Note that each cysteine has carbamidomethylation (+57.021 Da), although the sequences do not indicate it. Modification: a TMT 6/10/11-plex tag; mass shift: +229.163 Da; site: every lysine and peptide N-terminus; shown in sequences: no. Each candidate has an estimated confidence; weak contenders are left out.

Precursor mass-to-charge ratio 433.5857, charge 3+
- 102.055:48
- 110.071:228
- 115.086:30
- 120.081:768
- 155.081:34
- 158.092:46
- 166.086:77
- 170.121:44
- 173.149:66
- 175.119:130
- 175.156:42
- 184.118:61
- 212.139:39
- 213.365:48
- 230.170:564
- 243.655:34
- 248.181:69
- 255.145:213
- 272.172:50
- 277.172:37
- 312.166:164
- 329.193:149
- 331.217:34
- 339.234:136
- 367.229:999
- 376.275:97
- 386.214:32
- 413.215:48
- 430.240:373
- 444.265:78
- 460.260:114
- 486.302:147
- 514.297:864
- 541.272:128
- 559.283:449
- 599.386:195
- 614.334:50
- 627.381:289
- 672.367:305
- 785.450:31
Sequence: HFLIETGPR
Confidence: 0.99
Chemical formula: C57[13C]4H96N15[15N]O15
Monoisotopic mass: 1297.7346 Da
Explained intensity: 88%
Backbone bonds with an ion: 8 of 8
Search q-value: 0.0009
Peak identities:
mz,ion
102.055,imm(E)
110.071,imm(H)
120.081,imm(F)
155.081,internal GP
158.092,y1-NH3
175.119,y1
184.118,b1++
230.170,intact tag
255.145,y2-NH3
272.172,y2
312.166,y3-NH3
329.193,y3
339.234,a1
367.229,b1
413.215,y4-NH3
430.240,y4
486.302,a2
514.297,b2
541.272,y5-H2O
559.283,y5
599.386,a3
627.381,b3
672.367,y6
785.450,y7

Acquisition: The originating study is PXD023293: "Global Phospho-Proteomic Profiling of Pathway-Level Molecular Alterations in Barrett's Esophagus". The analysed material came from Homo sapiens. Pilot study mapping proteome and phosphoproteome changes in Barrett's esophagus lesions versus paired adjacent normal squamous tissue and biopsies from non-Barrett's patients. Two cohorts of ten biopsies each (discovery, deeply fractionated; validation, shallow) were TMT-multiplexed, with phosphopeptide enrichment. Sample conditions: material: esophageal biopsy; multiplexed: Barrett's esophagus, paired adjacent normal and non-Barrett's control biopsies. Protein cleavage by trypsin. The instrument in this experiment was Q Exactive HF-X. The software merged each recognised isotope cluster into one peak at charge 1.